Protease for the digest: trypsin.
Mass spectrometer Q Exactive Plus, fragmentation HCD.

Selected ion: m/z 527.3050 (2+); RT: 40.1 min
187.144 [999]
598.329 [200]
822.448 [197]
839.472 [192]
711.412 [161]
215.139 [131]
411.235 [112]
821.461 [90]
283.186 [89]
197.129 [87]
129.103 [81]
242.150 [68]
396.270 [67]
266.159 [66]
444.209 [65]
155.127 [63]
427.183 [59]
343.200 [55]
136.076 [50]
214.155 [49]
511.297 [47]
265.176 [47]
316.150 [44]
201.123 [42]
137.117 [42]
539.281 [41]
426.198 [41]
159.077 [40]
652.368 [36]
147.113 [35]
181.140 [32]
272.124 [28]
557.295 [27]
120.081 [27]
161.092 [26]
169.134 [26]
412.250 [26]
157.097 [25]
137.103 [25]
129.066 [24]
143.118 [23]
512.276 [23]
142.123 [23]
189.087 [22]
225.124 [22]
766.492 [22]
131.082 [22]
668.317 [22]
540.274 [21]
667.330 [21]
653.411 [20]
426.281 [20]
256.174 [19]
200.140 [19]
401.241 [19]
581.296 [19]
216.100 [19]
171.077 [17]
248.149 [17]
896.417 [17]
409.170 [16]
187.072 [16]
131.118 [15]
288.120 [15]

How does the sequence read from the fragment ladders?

The 2+ precursor ion, m/z 527.3050, has neutral mass 1052.595 Da.

y series read C-terminus first; origin at water plus a proton (19.018):
y1 155.127: +136.109 = K(+8.01)
y2 283.186: +128.059 = Q
y3 396.270: +113.084 = L/I
y4 511.297: +115.027 = D
y5 598.329: +87.032 = S
y6 711.412: +113.083 = L/I
y7 839.472: +128.060 = Q
The whole peptide (MH+) lies 214.13 above the last y ion, matching a gap that fits L/I + T (order open)

b ladder as read from the N-terminus, with a proton (1.007) as the base:
b2 215.139: +214.132 = a gap that fits L/I + T (order open)
b3 343.200: +128.061 = Q

Combined: <214.132>QLSDLQK[Label:13C(6)15N(2)]. These steps give only the mass of each gap. L is written for L/I.

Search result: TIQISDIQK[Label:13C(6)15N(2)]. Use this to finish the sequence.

TI weighs 214.132, for the gap of 214.132.
Whole peptide: calculated 1052.596 Da, measured 1052.595.

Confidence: 99%
Peak assignments: 155.127: y1, 283.186: y2, 396.270: y3, 511.297: y4, 598.329: y5, 711.412: y6, 839.472: y7, 215.139: b2, 343.200: b3, 137.117: y1-H2O, 265.176: y2-H2O, 266.159: y2-NH3, 821.461: y7-H2O, 822.448: y7-NH3, 411.235: y7-H2O^2, 197.129: b2-H2O, 187.144: a2, 201.123: internal IS, 214.155: internal IQ-CO, 242.150: internal IQ, 316.150: internal ISD, 444.209: internal QISD